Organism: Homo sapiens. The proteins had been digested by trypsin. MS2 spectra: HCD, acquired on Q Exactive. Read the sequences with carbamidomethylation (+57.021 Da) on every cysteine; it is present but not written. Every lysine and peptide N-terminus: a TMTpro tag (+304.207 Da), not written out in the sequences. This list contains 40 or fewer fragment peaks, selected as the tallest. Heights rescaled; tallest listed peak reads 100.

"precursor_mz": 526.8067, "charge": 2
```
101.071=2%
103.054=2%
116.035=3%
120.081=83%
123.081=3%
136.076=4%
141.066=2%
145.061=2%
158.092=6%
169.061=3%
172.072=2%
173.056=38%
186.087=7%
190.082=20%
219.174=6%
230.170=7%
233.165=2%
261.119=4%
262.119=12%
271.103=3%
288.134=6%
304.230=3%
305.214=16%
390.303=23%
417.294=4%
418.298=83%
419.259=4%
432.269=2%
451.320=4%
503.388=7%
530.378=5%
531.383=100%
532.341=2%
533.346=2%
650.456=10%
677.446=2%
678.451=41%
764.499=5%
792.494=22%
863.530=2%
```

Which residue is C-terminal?
Asparagine, N.

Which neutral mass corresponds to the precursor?
It comes to 1051.599 Da, via (m/z − 1.00728) × 2.

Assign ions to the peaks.
190.082 is y2, 261.119 is y3, 418.298 is b1, 531.383 is b2, 678.451 is b3, 792.494 is b4, 863.530 is b5, 116.035 is y1-NH3, 172.072 is y2-H2O, 173.056 is y2-NH3, 390.303 is a1, 503.388 is a2, 650.456 is a3, 764.499 is a4, 158.092 is int. NA-CO, 186.087 is int. NA, 262.119 is int. FN, 120.081 is imm. F, 305.214 is whole tag

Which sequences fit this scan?
LLFNAGN
Estimated confidence: fairly confident, 95%